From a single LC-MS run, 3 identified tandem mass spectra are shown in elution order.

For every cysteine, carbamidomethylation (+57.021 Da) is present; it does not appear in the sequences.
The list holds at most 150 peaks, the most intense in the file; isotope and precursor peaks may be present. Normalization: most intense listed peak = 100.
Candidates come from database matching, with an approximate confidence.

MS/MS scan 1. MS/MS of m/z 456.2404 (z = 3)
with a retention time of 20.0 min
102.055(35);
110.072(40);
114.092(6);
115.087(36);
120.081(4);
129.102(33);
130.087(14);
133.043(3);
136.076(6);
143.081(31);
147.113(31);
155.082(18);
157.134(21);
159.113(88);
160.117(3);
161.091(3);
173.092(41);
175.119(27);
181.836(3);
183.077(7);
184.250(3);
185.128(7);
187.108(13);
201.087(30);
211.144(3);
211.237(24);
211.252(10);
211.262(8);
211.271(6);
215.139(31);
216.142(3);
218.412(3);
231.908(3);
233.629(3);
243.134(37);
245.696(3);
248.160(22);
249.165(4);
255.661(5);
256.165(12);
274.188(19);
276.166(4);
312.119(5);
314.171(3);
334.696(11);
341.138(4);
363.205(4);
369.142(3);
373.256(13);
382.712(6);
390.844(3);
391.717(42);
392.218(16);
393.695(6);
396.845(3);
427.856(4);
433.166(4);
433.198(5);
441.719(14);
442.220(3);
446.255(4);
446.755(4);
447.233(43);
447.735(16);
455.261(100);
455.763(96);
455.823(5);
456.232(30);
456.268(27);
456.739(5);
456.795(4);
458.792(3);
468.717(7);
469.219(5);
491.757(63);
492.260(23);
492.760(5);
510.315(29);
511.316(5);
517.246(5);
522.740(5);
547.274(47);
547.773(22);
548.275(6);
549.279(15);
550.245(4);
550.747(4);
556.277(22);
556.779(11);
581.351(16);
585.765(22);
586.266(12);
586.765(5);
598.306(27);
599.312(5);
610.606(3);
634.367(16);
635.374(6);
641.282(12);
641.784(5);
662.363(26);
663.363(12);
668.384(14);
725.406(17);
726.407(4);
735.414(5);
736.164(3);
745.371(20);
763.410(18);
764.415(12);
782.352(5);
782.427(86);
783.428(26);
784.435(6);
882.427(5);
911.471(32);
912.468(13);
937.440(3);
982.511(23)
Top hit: AAIEAEGGSAHVVR
Chance of being right: 0.99
Also possible: n/a
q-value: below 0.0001
From protein: SDR family oxidoreductase (H16_A1325, Q0KC06)
Explained peaks: y(1) at 175.12; y(2) at 274.19; y(3) at 373.26; y(4) at 510.32; y(4)++ at 255.66; y(5) at 581.35; y(6) at 668.38; y(6)++ at 334.70; y(7) at 725.41; y(7)++ at 363.21; y(8) at 782.43; y(8)++ at 391.72; y(9) at 911.47; y(10) at 982.51; y(10)++ at 491.76; y(11)++ at 556.28; b(2) at 143.08; b(3) at 256.17; y(8)-H2O++ at 382.71; y(9)-H2O++ at 447.23; a(2) at 115.09; AI-CO internal at 157.13; EA-CO internal at 173.09; EA-H2O internal at 183.08; AI internal at 185.13; EA internal at 201.09; IE-CO internal at 215.14; IE internal at 243.13; AIE internal at 314.17; E immonium at 102.06; H immonium at 110.07; IE-CO internal isotope at 216.14; y(8)++ isotope at 392.22; y(9)-H2O++ isotope at 447.74; y(10)++ isotope at 492.26; y(10)++ 2nd isotope at 492.76; y(4) isotope at 511.32; y(11)++ isotope at 556.78; y(7) isotope at 726.41; y(8) isotope at 783.43; y(8) 2nd isotope at 784.44; y(9) isotope at 912.47

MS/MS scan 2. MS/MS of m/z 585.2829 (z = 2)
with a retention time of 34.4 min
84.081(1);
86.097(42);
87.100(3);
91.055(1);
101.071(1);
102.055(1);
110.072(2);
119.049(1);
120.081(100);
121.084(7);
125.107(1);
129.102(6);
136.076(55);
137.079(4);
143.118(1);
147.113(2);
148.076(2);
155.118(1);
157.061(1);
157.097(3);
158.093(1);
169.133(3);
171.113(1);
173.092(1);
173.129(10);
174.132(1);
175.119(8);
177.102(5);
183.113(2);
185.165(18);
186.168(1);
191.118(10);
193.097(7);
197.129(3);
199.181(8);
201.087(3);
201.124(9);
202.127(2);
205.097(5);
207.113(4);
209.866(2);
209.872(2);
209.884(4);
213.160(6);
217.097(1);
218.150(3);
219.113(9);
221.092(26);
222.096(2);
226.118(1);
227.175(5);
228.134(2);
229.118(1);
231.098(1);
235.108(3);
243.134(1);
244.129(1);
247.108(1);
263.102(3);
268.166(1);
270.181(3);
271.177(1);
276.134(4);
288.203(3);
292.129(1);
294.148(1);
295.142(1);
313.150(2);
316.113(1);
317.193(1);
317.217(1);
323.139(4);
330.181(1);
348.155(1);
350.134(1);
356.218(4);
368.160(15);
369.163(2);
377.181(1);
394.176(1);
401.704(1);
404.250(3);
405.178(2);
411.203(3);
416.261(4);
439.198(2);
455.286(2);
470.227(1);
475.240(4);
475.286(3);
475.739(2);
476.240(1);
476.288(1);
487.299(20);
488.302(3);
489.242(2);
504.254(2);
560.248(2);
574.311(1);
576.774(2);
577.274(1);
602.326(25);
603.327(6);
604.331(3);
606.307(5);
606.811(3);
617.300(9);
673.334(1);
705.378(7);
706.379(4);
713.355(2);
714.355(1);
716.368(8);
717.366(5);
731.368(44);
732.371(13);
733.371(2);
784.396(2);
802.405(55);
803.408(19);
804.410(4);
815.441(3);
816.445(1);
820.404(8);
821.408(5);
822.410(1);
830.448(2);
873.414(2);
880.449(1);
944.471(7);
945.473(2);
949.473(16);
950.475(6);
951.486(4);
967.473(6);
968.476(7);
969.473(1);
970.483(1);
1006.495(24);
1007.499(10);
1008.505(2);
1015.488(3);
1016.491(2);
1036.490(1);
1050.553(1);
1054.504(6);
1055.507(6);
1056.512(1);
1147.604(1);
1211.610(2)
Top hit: YGFAEDAQIR
Chance of being right: 0.99
Also possible: n/a
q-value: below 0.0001
From protein: UDP-N-acetylmuramate--L-alanine ligase (murC, Q0K6M5)
Explained peaks: y(1) at 175.12; y(2) at 288.20; y(3) at 416.26; y(4) at 487.30; y(5) at 602.33; y(6) at 731.37; y(7) at 802.41; y(7)++ at 401.70; y(8) at 949.47; y(8)++ at 475.24; y(9) at 1006.50; b(2) at 221.09; b(3) at 368.16; b(4) at 439.20; y(1)-NH3 at 158.09; y(2)-NH3 at 271.18; y(6)-H2O at 713.36; y(7)-H2O at 784.40; a(2) at 193.10; a(4) at 411.20; precursor-NH3++ at 576.77; AE-CO internal at 173.09; GF-CO internal at 177.10; FA-CO internal at 191.12; AE internal at 201.09; GF internal at 205.10; FA internal at 219.11; GFA internal at 276.13; AED internal at 316.11; FAE internal at 348.16; GFAE internal at 405.18; L/I immonium at 86.10; Q immonium at 101.07; E immonium at 102.06; F immonium at 120.08; Y immonium at 136.08; L/I immonium isotope at 87.10; F immonium isotope at 121.08; Y immonium isotope at 137.08; b(2) isotope at 222.10; b(3) isotope at 369.16; y(8)++ isotope at 475.74; y(8)++ 2nd isotope at 476.24; y(4) isotope at 488.30; precursor-NH3++ isotope at 577.27; y(5) isotope at 603.33; y(6)-H2O isotope at 714.36; y(6) isotope at 732.37; y(6) 2nd isotope at 733.37; y(7) isotope at 803.41; y(7) 2nd isotope at 804.41; y(8) isotope at 950.48; y(8) 2nd isotope at 951.49; y(9) isotope at 1007.50; y(9) 2nd isotope at 1008.51
Likely co-fragmented peptide: LSFDTEASVAK, charge 2, m/z 584.30; its peaks: y(1) at 147.11; b(2) at 201.12; y(2) at 218.15; y(3) at 317.22; y(4) at 404.25; y(5) at 475.29; y(6) at 604.33; y(7) at 705.38; y(8) at 820.40; y(9) at 967.47; y(10) at 1054.50

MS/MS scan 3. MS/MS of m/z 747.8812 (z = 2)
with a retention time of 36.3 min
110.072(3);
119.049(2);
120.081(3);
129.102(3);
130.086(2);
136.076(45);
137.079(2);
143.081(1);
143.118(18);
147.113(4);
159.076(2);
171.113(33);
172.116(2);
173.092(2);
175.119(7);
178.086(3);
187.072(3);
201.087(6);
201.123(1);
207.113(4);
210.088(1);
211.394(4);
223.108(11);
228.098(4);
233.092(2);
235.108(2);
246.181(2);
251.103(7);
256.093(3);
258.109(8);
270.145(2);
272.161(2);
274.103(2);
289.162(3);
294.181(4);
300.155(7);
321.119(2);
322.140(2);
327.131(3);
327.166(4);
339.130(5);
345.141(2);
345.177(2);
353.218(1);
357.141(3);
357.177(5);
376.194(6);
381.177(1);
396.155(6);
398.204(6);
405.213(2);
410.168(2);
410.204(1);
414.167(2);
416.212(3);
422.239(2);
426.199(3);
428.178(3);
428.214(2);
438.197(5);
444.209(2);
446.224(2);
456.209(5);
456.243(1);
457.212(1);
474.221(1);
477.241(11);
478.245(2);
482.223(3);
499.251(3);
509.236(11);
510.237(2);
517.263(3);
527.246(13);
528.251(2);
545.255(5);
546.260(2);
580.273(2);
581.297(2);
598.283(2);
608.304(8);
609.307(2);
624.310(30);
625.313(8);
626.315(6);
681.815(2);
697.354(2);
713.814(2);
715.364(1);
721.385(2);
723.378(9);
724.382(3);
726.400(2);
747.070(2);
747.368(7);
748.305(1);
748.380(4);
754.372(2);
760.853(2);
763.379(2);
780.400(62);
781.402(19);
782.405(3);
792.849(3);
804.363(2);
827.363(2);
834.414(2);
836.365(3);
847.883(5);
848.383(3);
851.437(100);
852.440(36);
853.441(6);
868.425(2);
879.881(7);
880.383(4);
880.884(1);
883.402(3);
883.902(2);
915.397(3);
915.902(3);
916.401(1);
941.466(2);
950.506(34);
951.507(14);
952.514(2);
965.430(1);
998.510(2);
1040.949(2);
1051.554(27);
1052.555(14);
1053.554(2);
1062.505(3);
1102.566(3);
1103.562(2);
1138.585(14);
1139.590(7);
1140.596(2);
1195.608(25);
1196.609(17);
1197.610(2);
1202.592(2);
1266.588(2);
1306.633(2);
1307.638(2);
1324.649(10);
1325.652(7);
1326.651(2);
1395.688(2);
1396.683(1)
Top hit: VAEGSTVAGVFTSNR
Chance of being right: 0.99
Also possible: n/a
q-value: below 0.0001
From protein: Arginine biosynthesis bifunctional protein ArgJ (argJ, Q0K6N4)
Explained peaks: y(1) at 175.12; y(2) at 289.16; y(3) at 376.19; y(4) at 477.24; y(5) at 624.31; y(6) at 723.38; y(7) at 780.40; y(8) at 851.44; y(9) at 950.51; y(10) at 1051.55; y(11) at 1138.59; y(12) at 1195.61; y(13) at 1324.65; y(14) at 1395.69; b(2) at 171.11; b(3) at 300.16; b(4) at 357.18; b(5) at 444.21; b(6) at 545.26; b(8) at 715.36; y(7)-NH3 at 763.38; y(8)-NH3 at 834.41; y(13)-H2O at 1306.63; b(5)-H2O at 426.20; b(6)-H2O at 527.25; b(8)-H2O at 697.35; b(9)-H2O at 754.37; a(2) at 143.12; a(3) at 272.16; a(5) at 416.21; a(6) at 517.26; EG-CO internal at 159.08; AE-CO internal at 173.09; EG internal at 187.07; AE internal at 201.09; TV internal at 201.12; EGS-H2O internal at 256.09; AEG internal at 258.11; EGS internal at 274.10; AEGS internal at 345.14; GSTV internal at 345.18; GVFT internal at 405.21; F immonium at 120.08; b(2) isotope at 172.12; y(4) isotope at 478.25; b(6)-H2O isotope at 528.25; b(6) isotope at 546.26; y(5) isotope at 625.31; y(5) 2nd isotope at 626.32; y(6) isotope at 724.38; y(7) isotope at 781.40; y(7) 2nd isotope at 782.41; y(8) isotope at 852.44; y(8) 2nd isotope at 853.44; y(9) isotope at 951.51; y(9) 2nd isotope at 952.51; y(10) isotope at 1052.56; y(10) 2nd isotope at 1053.55; y(11) isotope at 1139.59; y(11) 2nd isotope at 1140.60; y(12) isotope at 1196.61; y(12) 2nd isotope at 1197.61; y(13)-H2O isotope at 1307.64; y(13) isotope at 1325.65; y(13) 2nd isotope at 1326.65; y(14) isotope at 1396.68
Likely co-fragmented peptide: YSYASSGTCGFGHM[Oxidation]LGEQFK, charge 3, m/z 748.32; its peaks: y(1) at 147.11; b(2) at 251.10; y(2) at 294.18; b(3) at 414.17; y(3) at 422.24; y(5) at 608.30; y(6) at 721.39; y(7) at 868.43; y(9) at 1062.51; y(11) at 1266.59

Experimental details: Sample species: Cupriavidus necator H16. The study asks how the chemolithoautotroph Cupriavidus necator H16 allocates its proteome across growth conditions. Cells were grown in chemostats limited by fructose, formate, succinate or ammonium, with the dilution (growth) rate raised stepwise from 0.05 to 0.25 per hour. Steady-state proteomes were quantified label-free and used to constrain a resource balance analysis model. Sample details: strain: H16 (DSM 428); genome: GCA_000009285.2; material: whole cells; setting: chemostat steady state; medium: minimal medium, ammonium limitation (fructose carbon source); dilution rate: 0.20 per hour. The peptides come from proteins digested with trypsin. The instrument in this experiment was Q Exactive HF; ions were fragmented by HCD.